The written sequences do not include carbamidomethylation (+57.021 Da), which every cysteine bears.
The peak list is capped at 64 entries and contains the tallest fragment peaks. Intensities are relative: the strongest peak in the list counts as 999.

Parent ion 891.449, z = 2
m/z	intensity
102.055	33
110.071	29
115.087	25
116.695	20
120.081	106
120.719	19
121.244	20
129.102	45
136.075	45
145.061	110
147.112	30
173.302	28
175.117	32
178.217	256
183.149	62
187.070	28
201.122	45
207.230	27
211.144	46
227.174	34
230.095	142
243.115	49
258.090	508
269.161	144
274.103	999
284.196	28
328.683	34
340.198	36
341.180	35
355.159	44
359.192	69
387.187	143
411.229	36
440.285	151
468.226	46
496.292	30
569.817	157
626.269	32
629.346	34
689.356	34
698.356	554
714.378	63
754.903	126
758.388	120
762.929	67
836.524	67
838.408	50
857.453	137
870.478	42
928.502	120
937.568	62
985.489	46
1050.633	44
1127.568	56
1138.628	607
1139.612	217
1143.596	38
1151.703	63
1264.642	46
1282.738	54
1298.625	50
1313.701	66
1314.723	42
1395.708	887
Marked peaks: y2 +HL 269.161, y3 +A 340.198, y6 +AFA 629.346, y7 +E 758.388, y8 +V 857.453, y11 +PLA 1138.628, y11^2 569.817, y13 +PC 1395.708, y13^2 698.356, y14^2 +I 754.903, b2 +SG 145.061, b3 +E 274.103, b4 +I 387.187, y13-18^2 689.356, a4 359.192, IP-28 internal 183.149, GE internal 187.070, IP internal 211.144, PC-28 internal 230.095, PC internal 258.090, LAV internal 284.196, IPCP internal 468.226, imm E 102.055, imm H 110.071, imm F 120.081, y11 isotope 1139.612
Best candidate: SGEIPCPLAVEAFAAHL (firm, 99%)
Chemical formula: C80H124N20O24S
Monoisotopic mass: 1780.8818 Da
Intensity explained: 73%
Peptide ends: one end was not made by the enzyme
Stretches of unproven order: S1-G2, P5-C6, P7-A9, A12-A14, H16-L17

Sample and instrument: Conditions of this sample: run type: standard; material: synthetic tryptic peptide pool. Note that the data were acquired on Orbitrap Fusion ETD with HCD fragmentation. No biological sample was used; the peptides were synthesised.